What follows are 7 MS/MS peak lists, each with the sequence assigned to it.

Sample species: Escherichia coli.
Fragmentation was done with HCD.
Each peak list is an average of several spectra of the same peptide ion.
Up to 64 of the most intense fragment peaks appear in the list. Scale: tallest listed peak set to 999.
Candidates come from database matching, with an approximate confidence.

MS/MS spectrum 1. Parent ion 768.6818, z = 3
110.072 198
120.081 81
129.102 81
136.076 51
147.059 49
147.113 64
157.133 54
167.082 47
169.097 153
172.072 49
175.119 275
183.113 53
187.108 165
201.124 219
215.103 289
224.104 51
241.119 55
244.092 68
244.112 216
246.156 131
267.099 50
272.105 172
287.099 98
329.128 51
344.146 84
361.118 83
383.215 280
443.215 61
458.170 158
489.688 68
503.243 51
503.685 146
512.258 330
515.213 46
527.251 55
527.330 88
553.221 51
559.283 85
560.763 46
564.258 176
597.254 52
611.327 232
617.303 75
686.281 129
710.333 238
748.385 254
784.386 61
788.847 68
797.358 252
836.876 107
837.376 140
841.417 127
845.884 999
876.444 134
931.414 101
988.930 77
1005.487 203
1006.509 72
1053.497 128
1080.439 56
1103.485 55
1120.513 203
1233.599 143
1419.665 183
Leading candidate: VDLDGNPC(+71.04)GELDEQHVEHAR
Match confidence: firm, 99%
Other candidates: none
Interpreted peaks:
110.072 198 imm. H
120.081 81 ?
129.102 81 ?
136.076 51 ?
147.059 49 ?
147.113 64 ?
157.133 54 ?
167.082 47 ?
169.097 153 ?
172.072 49 internal GN
175.119 275 y1+
183.113 53 ?
187.108 165 a2+
201.124 219 ?
215.103 289 b2+
224.104 51 ?
241.119 55 ?
244.092 68 ?
244.112 216 internal PC(+71.04)-CO
246.156 131 y2+
267.099 50 ?
272.105 172 internal PC(+71.04)
287.099 98 internal DGN
329.128 51 internal PC(+71.04)G
344.146 84 internal DLD
361.118 83 internal C(+71.04)GE
383.215 280 y3+
443.215 61 b4+
458.170 158 internal PC(+71.04)GE
489.688 68 ?
503.243 51 y8++
503.685 146 ?
512.258 330 y4+
515.213 46 ?
527.251 55 ?
527.330 88 ?
553.221 51 ?
559.283 85 ?
560.763 46 y9++
564.258 176 ?
597.254 52 b6-NH3+
611.327 232 y5+
617.303 75 y10++
686.281 129 internal PC(+71.04)GELD
710.333 238 y12++
748.385 254 y6+
784.386 61 ?
788.847 68 y13-NH3++
797.358 252 y13++
836.876 107 y14-H2O++
837.376 140 y14-NH3++
841.417 127 ?
845.884 999 y14++
876.444 134 y7+
931.414 101 y16++
988.930 77 y17++
1005.487 203 y8+
1006.509 72 ?
1053.497 128 ?
1080.439 56 ?
1103.485 55 y9-NH3+
1120.513 203 y9+
1233.599 143 y10+
1419.665 183 y12+

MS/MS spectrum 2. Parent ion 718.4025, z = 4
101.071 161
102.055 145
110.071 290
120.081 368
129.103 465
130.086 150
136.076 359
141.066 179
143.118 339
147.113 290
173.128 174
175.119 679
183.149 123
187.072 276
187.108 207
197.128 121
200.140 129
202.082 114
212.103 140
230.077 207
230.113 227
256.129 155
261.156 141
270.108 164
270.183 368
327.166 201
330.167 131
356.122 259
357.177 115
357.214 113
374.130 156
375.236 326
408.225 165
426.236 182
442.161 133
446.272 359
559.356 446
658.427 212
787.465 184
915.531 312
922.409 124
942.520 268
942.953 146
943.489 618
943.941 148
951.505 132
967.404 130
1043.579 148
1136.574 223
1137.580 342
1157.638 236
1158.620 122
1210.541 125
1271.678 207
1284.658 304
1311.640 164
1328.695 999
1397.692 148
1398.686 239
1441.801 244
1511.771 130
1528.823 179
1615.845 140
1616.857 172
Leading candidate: M(+15.99)KRAVITGLGIVSSIGNNQQEVLASLR
Match confidence: firm, 99%
Other candidates: none
Interpreted peaks:
101.071 161 imm. Q
102.055 145 imm. E
110.071 290 ?
120.081 368 ?
129.103 465 ?
130.086 150 ?
136.076 359 ?
141.066 179 ?
143.118 339 ?
147.113 290 ?
173.128 174 ?
175.119 679 y1+
183.149 123 ?
187.072 276 ?
187.108 207 ?
197.128 121 ?
200.140 129 ?
202.082 114 ?
212.103 140 ?
230.077 207 ?
230.113 227 ?
256.129 155 ?
261.156 141 ?
270.108 164 ?
270.183 368 internal GIV
327.166 201 ?
330.167 131 ?
356.122 259 ?
357.177 115 internal QEV
357.214 113 internal GIVS
374.130 156 ?
375.236 326 y3+
408.225 165 ?
426.236 182 ?
442.161 133 ?
446.272 359 y4+
559.356 446 y5+
658.427 212 y6+
787.465 184 y7+
915.531 312 y8+
922.409 124 ?
942.520 268 ?
942.953 146 ?
943.489 618 ?
943.941 148 ?
951.505 132 ?
967.404 130 ?
1043.579 148 ?
1136.574 223 ?
1137.580 342 ?
1157.638 236 y10+
1158.620 122 ?
1210.541 125 ?
1271.678 207 y11+
1284.658 304 ?
1311.640 164 ?
1328.695 999 y12+
1397.692 148 ?
1398.686 239 ?
1441.801 244 y13+
1511.771 130 y14-NH3+
1528.823 179 y14+
1615.845 140 y15+
1616.857 172 y15+ 13C

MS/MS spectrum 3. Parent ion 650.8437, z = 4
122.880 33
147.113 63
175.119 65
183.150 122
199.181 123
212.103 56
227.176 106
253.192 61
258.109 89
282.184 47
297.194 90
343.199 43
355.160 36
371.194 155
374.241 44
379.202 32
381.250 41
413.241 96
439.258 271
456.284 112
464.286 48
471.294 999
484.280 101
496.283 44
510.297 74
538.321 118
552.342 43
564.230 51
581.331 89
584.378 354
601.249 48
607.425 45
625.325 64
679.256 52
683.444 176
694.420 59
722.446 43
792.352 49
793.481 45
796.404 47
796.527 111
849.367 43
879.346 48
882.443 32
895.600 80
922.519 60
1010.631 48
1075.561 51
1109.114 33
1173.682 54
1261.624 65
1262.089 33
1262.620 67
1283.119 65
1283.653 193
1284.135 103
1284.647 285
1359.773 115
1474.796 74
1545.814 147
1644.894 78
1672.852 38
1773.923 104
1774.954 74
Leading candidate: M(+15.99)LADAPLVEVADGEYDVIVLPGGIK
Match confidence: good, 95%
Other candidates: none
Interpreted peaks:
122.880 33 ?
147.113 63 y1+
175.119 65 ?
183.150 122 ?
199.181 123 ?
212.103 56 internal PGG
227.176 106 ?
253.192 61 ?
258.109 89 internal ADA
282.184 47 internal APL
297.194 90 ?
343.199 43 ?
355.160 36 internal ADAP
371.194 155 internal LADA
374.241 44 y4+
379.202 32 ?
381.250 41 internal APLV
413.241 96 ?
439.258 271 internal PLVE
456.284 112 ?
464.286 48 ?
471.294 999 y5+
484.280 101 ?
496.283 44 ?
510.297 74 ?
538.321 118 internal PLVEV
552.342 43 ?
564.230 51 ?
581.331 89 ?
584.378 354 y6+
601.249 48 ?
607.425 45 ?
625.325 64 ?
679.256 52 ?
683.444 176 y7+
694.420 59 ?
722.446 43 ?
792.352 49 ?
793.481 45 ?
796.404 47 ?
796.527 111 y8+
849.367 43 ?
879.346 48 ?
882.443 32 ?
895.600 80 y9+
922.519 60 ?
1010.631 48 y10+
1075.561 51 ?
1109.114 33 ?
1173.682 54 y11+
1261.624 65 ?
1262.089 33 ?
1262.620 67 ?
1283.119 65 ?
1283.653 193 ?
1284.135 103 ?
1284.647 285 ?
1359.773 115 y13+
1474.796 74 y14+
1545.814 147 y15+
1644.894 78 y16+
1672.852 38 ?
1773.923 104 y17+
1774.954 74 y17+ 13C

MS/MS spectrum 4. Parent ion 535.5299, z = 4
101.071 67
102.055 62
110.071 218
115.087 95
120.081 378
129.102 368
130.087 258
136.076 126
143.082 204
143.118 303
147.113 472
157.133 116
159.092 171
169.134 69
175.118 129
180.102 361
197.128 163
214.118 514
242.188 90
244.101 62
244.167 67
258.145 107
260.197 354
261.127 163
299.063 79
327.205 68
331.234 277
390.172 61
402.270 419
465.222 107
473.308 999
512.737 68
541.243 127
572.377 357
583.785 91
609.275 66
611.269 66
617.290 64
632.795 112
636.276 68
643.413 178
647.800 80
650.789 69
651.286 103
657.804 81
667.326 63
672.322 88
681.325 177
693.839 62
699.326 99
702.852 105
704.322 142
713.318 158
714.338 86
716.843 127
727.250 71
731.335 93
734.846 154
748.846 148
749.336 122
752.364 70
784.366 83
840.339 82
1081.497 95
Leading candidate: LM(+15.99)EEEGILAGISSGAAVAAALK with a sodium ion in place of a proton (+21.982 Da) (unlocalised)
Match confidence: firm, 99%
Other candidates: none
Interpreted peaks:
101.071 67 ?
102.055 62 imm. E
110.071 218 ?
115.087 95 ?
120.081 378 ?
129.102 368 y1-H2O+
130.087 258 y1-NH3+
136.076 126 ?
143.082 204 ?
143.118 303 ?
147.113 472 y1+
157.133 116 ?
159.092 171 ?
169.134 69 ?
175.118 129 ?
180.102 361 ?
197.128 163 b2-CH4SO+
214.118 514 internal AAA
242.188 90 y2-H2O+
244.101 62 ?
244.167 67 ?
258.145 107 internal GIS
260.197 354 y2+
261.127 163 b2+
299.063 79 ?
327.205 68 internal AAAL
331.234 277 y3+
390.172 61 b3+
402.270 419 y4+
465.222 107 ?
473.308 999 y5+
512.737 68 ?
541.243 127 ?
572.377 357 y6+
583.785 91 ?
609.275 66 ?
611.269 66 ?
617.290 64 ?
632.795 112 ?
636.276 68 ?
643.413 178 y7+
647.800 80 ?
650.789 69 ?
651.286 103 ?
657.804 81 ?
667.326 63 ?
672.322 88 ?
681.325 177 ?
693.839 62 ?
699.326 99 ?
702.852 105 ?
704.322 142 ?
713.318 158 ?
714.338 86 ?
716.843 127 ?
727.250 71 ?
731.335 93 ?
734.846 154 ?
748.846 148 ?
749.336 122 ?
752.364 70 ?
784.366 83 ?
840.339 82 b7+
1081.497 95 ?

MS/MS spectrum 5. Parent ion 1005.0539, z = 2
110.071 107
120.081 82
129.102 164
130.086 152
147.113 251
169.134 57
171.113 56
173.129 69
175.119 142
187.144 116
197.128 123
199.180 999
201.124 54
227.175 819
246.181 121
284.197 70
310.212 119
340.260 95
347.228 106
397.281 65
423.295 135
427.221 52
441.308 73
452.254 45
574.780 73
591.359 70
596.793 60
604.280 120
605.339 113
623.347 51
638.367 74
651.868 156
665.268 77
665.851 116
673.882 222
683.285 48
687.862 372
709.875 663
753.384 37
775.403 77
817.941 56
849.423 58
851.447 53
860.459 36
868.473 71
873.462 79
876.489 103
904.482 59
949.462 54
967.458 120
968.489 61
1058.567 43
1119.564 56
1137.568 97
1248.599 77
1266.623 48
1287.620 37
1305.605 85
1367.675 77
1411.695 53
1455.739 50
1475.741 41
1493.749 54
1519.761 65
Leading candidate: LIITITEGIPTLDMLTVK + a potassium ion in place of a proton (+37.956 Da) (site open)
Match confidence: good, 90%
Other candidates: none
Interpreted peaks:
110.071 107 ?
120.081 82 ?
129.102 164 y1-H2O+
130.086 152 y1-NH3+
147.113 251 y1+
169.134 57 ?
171.113 56 ?
173.129 69 ?
175.119 142 ?
187.144 116 ?
197.128 123 ?
199.180 999 a2+
201.124 54 ?
227.175 819 b2+
246.181 121 y2+
284.197 70 ?
310.212 119 ?
340.260 95 b3+
347.228 106 y3+
397.281 65 ?
423.295 135 b4-H2O+
427.221 52 internal PTLD
441.308 73 b4+
452.254 45 ?
574.780 73 ?
591.359 70 y5+
596.793 60 ?
604.280 120 ?
605.339 113 ?
623.347 51 ?
638.367 74 ?
651.868 156 ?
665.268 77 ?
665.851 116 ?
673.882 222 ?
683.285 48 ?
687.862 372 ?
709.875 663 ?
753.384 37 ?
775.403 77 ?
817.941 56 ?
849.423 58 ?
851.447 53 ?
860.459 36 ?
868.473 71 ?
873.462 79 ?
876.489 103 ?
904.482 59 ?
949.462 54 ?
967.458 120 ?
968.489 61 ?
1058.567 43 ?
1119.564 56 ?
1137.568 97 ?
1248.599 77 ?
1266.623 48 ?
1287.620 37 ?
1305.605 85 ?
1367.675 77 ?
1411.695 53 ?
1455.739 50 ?
1475.741 41 ?
1493.749 54 ?
1519.761 65 ?

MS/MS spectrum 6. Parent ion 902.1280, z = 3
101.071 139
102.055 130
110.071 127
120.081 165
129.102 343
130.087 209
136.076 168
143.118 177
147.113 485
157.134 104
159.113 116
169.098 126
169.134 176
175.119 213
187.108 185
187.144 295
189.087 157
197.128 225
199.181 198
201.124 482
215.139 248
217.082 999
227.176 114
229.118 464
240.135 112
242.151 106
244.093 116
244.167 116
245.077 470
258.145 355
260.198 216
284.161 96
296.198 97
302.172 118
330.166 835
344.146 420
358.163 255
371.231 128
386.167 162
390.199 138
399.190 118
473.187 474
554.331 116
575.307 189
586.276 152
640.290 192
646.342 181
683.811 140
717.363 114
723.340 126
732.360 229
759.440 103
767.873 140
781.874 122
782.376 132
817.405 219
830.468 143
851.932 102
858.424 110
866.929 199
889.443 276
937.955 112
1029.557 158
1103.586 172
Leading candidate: TDLISVAVEPTDSPVIAQALAGEEIK and a potassium ion in place of a proton (+37.956 Da), position not fixed by the fragments
Match confidence: good, 90%
Other candidates: none
Interpreted peaks:
101.071 139 imm. Q
102.055 130 imm. E
110.071 127 ?
120.081 165 ?
129.102 343 y1-H2O+
130.087 209 y1-NH3+
136.076 168 ?
143.118 177 ?
147.113 485 y1+
157.134 104 ?
159.113 116 ?
169.098 126 ?
169.134 176 ?
175.119 213 ?
187.108 185 ?
187.144 295 ?
189.087 157 a2+
197.128 225 ?
199.181 198 ?
201.124 482 ?
215.139 248 ?
217.082 999 b2+
227.176 114 ?
229.118 464 ?
240.135 112 internal SVA-H2O
242.151 106 internal LAG
244.093 116 ?
244.167 116 ?
245.077 470 ?
258.145 355 internal SVA
260.198 216 y2+
284.161 96 internal SPV
296.198 97 ?
302.172 118 a3+
330.166 835 b3+
344.146 420 ?
358.163 255 ?
371.231 128 y3-H2O+
386.167 162 ?
390.199 138 ?
399.190 118 internal DSPV
473.187 474 ?
554.331 116 ?
575.307 189 y5+
586.276 152 ?
640.290 192 ?
646.342 181 y6+
683.811 140 ?
717.363 114 ?
723.340 126 ?
732.360 229 ?
759.440 103 ?
767.873 140 ?
781.874 122 ?
782.376 132 ?
817.405 219 ?
830.468 143 y8+
851.932 102 ?
858.424 110 ?
866.929 199 ?
889.443 276 ?
937.955 112 ?
1029.557 158 y10+
1103.586 172 ?

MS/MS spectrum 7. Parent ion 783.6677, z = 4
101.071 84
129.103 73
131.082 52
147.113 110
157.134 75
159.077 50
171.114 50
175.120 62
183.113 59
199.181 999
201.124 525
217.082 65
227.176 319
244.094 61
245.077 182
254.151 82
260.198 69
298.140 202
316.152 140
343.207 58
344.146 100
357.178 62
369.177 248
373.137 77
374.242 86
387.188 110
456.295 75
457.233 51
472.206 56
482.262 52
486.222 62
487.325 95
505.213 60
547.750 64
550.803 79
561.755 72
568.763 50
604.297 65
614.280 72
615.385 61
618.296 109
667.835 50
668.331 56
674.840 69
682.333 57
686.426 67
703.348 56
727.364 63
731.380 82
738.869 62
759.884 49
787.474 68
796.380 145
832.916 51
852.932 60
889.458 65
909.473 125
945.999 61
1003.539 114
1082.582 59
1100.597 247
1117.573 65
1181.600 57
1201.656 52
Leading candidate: IIDLSAIQDEVILVAADLTPSETAQLNLK plus a potassium ion in place of a proton (+37.956 Da), site not determined
Match confidence: good, 90%
Other candidates: none
Interpreted peaks:
101.071 84 imm. Q
129.103 73 y1-H2O+
131.082 52 ?
147.113 110 y1+
157.134 75 ?
159.077 50 ?
171.114 50 ?
175.120 62 ?
183.113 59 ?
199.181 999 a2+
201.124 525 ?
217.082 65 ?
227.176 319 b2+
244.094 61 ?
245.077 182 ?
254.151 82 ?
260.198 69 y2+
298.140 202 internal DLS-H2O
316.152 140 internal DLS
343.207 58 ?
344.146 100 ?
357.178 62 internal VAAD
369.177 248 ?
373.137 77 ?
374.242 86 y3+
387.188 110 internal DLSA
456.295 75 ?
457.233 51 ?
472.206 56 ?
482.262 52 ?
486.222 62 internal PSETA
487.325 95 y4+
505.213 60 ?
547.750 64 ?
550.803 79 y10++
561.755 72 ?
568.763 50 ?
604.297 65 ?
614.280 72 internal PSETAQ
615.385 61 y5+
618.296 109 ?
667.835 50 ?
668.331 56 ?
674.840 69 ?
682.333 57 ?
686.426 67 y6+
703.348 56 ?
727.364 63 ?
731.380 82 ?
738.869 62 ?
759.884 49 ?
787.474 68 y7+
796.380 145 ?
832.916 51 ?
852.932 60 ?
889.458 65 ?
909.473 125 ?
945.999 61 ?
1003.539 114 y9+
1082.582 59 y10-H2O+
1100.597 247 y10+
1117.573 65 ?
1181.600 57 ?
1201.656 52 y11+